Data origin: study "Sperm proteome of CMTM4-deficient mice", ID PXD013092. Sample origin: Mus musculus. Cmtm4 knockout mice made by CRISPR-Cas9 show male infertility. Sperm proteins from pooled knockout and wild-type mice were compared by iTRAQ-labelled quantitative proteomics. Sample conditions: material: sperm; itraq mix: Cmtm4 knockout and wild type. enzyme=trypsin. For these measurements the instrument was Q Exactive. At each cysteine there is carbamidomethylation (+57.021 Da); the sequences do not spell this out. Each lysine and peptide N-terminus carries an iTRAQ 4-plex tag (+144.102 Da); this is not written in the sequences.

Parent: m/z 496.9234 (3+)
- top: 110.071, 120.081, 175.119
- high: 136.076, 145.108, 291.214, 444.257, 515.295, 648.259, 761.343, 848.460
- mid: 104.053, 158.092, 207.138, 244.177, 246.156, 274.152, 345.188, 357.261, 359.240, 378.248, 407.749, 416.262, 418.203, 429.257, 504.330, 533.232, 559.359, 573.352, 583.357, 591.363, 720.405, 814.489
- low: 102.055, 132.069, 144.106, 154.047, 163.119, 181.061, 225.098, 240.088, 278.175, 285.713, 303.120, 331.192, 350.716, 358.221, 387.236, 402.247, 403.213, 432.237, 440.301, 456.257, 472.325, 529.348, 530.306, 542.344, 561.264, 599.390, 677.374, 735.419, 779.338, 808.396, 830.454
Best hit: VLFSHLDDNER (prob. 99%)
Chemical formula: C62[13C]3H101N18[15N]O21
Monoisotopic mass: 1487.7490 Da
Precursor mass error: -0.4 ppm
Peptide ends: one end was not made by the enzyme
Interpreted peaks:
ion	m/z
immonium E	102.055
immonium H	110.071
immonium F	120.081
whole tag	145.108
y1-NH3	158.092
y1	175.119
int. SH	225.098
b1	244.177
b2	357.261
y3	418.203
b3	504.330
y4	533.232
b4-H2O	573.352
b4	591.363
y5	648.259
y6	761.343